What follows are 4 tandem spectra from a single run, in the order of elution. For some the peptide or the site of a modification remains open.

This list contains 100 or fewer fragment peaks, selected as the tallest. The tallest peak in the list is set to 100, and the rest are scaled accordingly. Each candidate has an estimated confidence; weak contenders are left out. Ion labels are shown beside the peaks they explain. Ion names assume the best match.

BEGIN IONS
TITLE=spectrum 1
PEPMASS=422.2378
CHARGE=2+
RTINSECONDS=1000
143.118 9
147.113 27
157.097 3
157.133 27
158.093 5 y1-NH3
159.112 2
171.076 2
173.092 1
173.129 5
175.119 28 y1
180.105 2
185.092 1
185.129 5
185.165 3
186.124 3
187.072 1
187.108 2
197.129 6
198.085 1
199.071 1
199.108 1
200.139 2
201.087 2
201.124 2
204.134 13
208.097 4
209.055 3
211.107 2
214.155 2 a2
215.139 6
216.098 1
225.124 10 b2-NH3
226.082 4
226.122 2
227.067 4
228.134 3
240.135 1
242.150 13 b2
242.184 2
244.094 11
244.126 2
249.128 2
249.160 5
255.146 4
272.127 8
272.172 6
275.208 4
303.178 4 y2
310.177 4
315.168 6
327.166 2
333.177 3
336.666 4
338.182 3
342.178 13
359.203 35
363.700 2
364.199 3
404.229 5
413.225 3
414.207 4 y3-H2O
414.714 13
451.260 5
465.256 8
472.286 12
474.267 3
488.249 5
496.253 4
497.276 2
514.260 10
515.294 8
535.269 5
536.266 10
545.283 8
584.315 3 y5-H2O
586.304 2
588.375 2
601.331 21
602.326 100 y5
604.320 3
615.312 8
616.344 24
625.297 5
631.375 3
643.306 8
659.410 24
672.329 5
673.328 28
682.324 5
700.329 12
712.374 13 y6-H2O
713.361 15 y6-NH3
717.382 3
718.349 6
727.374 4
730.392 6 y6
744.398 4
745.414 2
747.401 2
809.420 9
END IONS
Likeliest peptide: IQGLEQR
Estimated probability: 60%

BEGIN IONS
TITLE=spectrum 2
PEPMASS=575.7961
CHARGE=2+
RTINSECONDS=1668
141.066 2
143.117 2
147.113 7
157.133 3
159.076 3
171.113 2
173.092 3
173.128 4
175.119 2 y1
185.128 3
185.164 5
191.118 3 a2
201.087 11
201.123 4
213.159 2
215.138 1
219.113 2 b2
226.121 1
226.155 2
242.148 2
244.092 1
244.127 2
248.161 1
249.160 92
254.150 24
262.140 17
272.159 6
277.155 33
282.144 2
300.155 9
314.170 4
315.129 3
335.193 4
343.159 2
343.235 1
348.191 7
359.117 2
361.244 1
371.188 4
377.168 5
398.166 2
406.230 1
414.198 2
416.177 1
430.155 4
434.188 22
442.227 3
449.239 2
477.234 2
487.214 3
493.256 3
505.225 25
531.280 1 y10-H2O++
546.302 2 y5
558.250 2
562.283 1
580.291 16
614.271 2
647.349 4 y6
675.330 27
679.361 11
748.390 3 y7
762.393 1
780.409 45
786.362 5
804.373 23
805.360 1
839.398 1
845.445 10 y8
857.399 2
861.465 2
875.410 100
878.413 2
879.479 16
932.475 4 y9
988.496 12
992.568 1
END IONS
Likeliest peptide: AFSPTTVNTGR
Estimated probability: 75%
Looks chimeric with: YLAEVAAGDDK, charge 2, m/z 576.28; its peaks: 147.113: y1 | 262.140: y2 | 277.155: b2 | 348.191: b3 | 377.168: y3 | 434.188: y4 | 477.234: b4 | 505.225: y5 | 675.330: y7 | 804.373: y8 | 875.410: y9 | 988.496: y10

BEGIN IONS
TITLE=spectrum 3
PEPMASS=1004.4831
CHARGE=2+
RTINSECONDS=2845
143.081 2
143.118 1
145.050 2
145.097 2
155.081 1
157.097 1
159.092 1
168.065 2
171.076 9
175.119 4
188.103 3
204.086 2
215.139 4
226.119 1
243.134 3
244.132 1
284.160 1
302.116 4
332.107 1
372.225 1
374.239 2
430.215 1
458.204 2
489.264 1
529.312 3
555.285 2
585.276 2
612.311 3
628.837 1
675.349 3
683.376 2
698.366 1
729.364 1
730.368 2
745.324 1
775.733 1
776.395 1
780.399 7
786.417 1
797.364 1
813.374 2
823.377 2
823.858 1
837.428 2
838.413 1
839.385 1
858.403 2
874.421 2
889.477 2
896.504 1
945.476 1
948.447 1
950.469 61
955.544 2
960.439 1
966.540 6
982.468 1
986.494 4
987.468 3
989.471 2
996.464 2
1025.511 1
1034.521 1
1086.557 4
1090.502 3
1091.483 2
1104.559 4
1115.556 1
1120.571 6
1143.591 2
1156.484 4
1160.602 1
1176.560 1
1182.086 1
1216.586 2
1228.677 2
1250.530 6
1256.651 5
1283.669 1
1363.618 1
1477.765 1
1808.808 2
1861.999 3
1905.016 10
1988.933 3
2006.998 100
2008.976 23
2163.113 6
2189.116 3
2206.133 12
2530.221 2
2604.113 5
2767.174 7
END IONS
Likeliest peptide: none found

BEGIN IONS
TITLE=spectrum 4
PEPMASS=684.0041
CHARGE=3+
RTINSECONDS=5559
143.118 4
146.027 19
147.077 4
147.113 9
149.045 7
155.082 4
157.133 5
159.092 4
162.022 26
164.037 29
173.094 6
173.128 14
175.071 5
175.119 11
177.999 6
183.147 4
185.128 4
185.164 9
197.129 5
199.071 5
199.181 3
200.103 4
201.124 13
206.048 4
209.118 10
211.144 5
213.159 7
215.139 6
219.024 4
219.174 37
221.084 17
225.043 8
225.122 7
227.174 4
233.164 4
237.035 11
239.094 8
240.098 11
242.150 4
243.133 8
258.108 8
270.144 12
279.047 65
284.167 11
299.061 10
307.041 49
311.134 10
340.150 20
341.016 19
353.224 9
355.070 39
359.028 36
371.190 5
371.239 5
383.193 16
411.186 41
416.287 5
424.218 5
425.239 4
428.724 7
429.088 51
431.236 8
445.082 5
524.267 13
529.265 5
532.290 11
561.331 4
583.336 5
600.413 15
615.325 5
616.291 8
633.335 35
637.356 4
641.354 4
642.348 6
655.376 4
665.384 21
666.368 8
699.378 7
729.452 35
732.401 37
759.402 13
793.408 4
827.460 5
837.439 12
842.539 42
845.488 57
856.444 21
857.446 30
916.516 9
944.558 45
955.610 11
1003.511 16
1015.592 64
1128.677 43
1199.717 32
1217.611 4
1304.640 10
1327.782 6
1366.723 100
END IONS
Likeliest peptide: no peptide assigned

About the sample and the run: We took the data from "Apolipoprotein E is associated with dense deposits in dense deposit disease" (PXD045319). Derived from Homo sapiens. The sample: material: laser-microdissected glomeruli (FFPE kidney biopsy); clinical group: dense deposit disease. For digestion, trypsin was used.